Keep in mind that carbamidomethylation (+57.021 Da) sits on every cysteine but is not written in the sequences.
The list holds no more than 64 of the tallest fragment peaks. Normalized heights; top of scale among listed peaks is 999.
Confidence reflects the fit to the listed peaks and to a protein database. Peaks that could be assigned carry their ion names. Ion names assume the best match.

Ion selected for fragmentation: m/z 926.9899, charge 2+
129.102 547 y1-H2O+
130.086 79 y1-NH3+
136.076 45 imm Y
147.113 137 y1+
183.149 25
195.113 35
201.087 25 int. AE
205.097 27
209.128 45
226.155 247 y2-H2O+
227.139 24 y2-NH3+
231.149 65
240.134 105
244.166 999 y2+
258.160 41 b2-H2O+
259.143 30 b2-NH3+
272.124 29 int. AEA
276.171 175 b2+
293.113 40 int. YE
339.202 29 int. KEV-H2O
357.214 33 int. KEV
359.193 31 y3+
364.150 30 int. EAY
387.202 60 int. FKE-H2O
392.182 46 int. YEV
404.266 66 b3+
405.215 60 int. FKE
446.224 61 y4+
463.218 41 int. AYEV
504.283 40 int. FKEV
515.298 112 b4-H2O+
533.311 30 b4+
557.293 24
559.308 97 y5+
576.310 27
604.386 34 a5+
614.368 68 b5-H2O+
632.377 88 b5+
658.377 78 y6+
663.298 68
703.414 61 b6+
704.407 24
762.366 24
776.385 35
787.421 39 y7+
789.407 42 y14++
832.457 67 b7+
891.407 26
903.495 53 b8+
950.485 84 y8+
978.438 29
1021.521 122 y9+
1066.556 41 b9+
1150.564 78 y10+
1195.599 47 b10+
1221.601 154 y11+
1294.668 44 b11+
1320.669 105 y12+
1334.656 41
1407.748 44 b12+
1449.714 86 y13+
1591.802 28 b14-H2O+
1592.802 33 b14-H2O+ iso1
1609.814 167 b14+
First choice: KFKEVAEAYEVLSDPK
How sure: near certain
Modified residues: none
Theoretical neutral mass: 1851.9618 Da
Error: +1.8 ppm
Intensity explained: 89%
Bonds covered: 14 of 15
Neutral mass: 1851.965 Da

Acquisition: The sample analysed here came from Homo sapiens. The spectra were recorded with HCD fragmentation.